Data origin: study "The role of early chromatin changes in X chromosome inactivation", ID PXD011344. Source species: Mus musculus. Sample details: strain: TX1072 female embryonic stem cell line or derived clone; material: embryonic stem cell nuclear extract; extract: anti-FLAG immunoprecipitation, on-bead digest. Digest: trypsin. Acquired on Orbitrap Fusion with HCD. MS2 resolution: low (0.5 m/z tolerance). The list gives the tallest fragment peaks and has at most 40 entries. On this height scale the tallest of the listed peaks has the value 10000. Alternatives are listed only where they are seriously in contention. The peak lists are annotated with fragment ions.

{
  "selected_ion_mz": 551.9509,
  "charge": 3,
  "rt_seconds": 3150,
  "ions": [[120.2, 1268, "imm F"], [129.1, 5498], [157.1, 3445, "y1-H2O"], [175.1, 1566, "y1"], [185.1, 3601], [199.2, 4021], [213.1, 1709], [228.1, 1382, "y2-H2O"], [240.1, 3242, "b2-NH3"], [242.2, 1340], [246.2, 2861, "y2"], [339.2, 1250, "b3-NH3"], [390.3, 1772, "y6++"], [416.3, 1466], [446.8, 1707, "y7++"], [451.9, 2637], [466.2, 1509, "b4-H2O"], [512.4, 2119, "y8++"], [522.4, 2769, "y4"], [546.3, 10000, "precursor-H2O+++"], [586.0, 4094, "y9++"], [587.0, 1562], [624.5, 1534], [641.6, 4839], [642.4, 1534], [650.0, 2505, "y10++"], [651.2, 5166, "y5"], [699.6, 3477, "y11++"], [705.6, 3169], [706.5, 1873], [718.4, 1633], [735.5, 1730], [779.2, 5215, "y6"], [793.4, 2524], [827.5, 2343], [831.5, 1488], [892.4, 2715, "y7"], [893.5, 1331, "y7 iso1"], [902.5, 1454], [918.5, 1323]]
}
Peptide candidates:
1. QQVQFMLKEFEAR - 99%
Formula: C74H116N20O21S
Theoretical neutral mass: 1652.8345 Da
Precursor mass error: -2.2 ppm
Share of listed intensity explained: 56%
Source protein: Microtubule-actin cross-linking factor 1, isoforms 1/2/3/4 (Macf1, Q9QXZ0)
Position in protein: 4577-4589
Protein's organism: Mus musculus
Measured neutral mass: 1652.831 Da
Order not shown by the fragments: F10-E11